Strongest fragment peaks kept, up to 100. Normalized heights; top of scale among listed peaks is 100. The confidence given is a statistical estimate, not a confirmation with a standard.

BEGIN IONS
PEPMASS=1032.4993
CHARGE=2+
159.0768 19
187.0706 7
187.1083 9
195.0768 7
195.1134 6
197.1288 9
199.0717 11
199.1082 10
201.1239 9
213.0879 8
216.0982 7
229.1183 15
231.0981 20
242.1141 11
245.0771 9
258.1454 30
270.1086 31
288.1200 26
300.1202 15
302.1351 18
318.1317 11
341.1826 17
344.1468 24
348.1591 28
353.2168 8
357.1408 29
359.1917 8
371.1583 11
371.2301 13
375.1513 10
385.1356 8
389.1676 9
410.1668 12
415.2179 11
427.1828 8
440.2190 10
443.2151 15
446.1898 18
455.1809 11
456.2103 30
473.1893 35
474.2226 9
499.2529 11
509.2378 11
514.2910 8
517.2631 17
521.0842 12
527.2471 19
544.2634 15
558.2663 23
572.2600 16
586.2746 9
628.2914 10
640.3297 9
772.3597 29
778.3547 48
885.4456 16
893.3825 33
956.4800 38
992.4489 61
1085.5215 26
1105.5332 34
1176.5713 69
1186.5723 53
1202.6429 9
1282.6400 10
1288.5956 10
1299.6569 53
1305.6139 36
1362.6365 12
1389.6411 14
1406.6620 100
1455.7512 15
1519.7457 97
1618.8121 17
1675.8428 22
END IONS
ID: ASETGVLTEAIVDRNTADAM - very high
Chemical formula: C84H142N24O34S; Calculated monoisotopic mass: 2062.9841 Da; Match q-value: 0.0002; Protein match: ATPase family AAA domain-containing protein 3 (atad-3, Q20748); Species: Caenorhabditis elegans; Observed mass: 2062.984 Da; Stretches of unproven order: A1-S2, R14-M20
Peaks accounted for: 1406.66 (y13); 1519.75 (y14); 1176.57 (y11); 992.45 (y9); 778.35 (y7); 1305.61 (y12); 1105.53 (y10); 893.38 (y8); 270.11 (b3-H2O); 258.15 (int TGV); 288.12 (b3); 1675.84 (y16); 231.10 (int ET); 527.25 (b6-H2O); 159.08 (b2); 446.19 (b5); 302.14 (int TEA); 1618.81 (y15); 544.26 (y10-H2O++); 300.12 (int SET-H2O); 1389.64 (y13-NH3); 371.23 (int TGVL); 318.13 (int SET); 415.22 (int LTEA); 371.16 (b4-H2O); 375.15 (int SETG); 1288.60 (y12-NH3); 389.17 (b4); 640.33 (b7-H2O); 213.09 (int ET-H2O); 187.07 (int AD); 216.10 (int NT)

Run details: The sample comes from Caenorhabditis elegans. Sample details: strain: syp-4::ha(ie29); gfp::cosa-1(meIs8); genotype: HA-tagged SYP-4, GFP-tagged COSA-1; material: meiotic nuclei from germline; time: young adult (48 hours after L1); medium: peptone-enriched nematode growth medium with E. coli OP50; treatment: bait: anti-HA antibody (SYP-4::HA); extract: anti-HA immunoprecipitation, in-gel digestion. Cleaved with chymotrypsin.